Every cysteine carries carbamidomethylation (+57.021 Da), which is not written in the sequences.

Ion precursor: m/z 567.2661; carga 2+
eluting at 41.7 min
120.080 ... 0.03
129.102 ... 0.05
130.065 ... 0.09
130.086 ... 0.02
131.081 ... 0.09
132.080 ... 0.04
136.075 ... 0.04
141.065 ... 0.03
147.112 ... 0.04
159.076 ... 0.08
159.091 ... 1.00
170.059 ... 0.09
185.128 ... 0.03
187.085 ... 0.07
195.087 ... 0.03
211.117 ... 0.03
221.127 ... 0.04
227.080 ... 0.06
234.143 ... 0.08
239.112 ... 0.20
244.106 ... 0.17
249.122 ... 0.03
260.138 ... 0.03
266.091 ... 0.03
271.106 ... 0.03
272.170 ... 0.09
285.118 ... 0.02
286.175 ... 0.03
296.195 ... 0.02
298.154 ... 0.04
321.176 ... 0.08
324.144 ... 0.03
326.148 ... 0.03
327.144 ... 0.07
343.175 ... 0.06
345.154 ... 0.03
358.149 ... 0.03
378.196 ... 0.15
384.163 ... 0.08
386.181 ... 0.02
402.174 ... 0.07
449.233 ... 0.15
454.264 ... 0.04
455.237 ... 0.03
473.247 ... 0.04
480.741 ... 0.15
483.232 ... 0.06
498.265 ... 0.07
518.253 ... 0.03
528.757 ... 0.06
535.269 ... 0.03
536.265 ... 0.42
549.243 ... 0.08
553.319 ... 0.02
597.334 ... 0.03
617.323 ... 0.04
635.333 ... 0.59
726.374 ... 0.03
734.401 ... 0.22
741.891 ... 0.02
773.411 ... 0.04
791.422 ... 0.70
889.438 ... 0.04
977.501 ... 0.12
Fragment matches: imm Y = 136.075, y2 = 272.170, y4 = 498.265, p-CH4SO^2+ = 535.269, y5 = 597.334, y6 = 726.374, y7 = 889.438
Best candidate: M[+15.9949]PYEVPEPR
Assignment confidence: strong, 90%
Modified residues: oxidation on M1 | Molecular formula: C50H76N12O16S | Theoretical neutral mass: 1132.5223 Da | Bonds covered: 5 of 8 | Organism: Mus musculus | Neutral mass: 1132.518 Da

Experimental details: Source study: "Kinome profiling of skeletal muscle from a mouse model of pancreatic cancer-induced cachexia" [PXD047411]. The sample derives from Mus musculus. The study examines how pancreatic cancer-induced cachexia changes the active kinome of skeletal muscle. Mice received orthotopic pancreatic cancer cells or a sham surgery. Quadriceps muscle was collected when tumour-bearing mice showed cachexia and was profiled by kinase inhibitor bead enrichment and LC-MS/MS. The enzyme used for digestion was trypsin. Acquisition details: instrument Q Exactive HF, fragmentation HCD.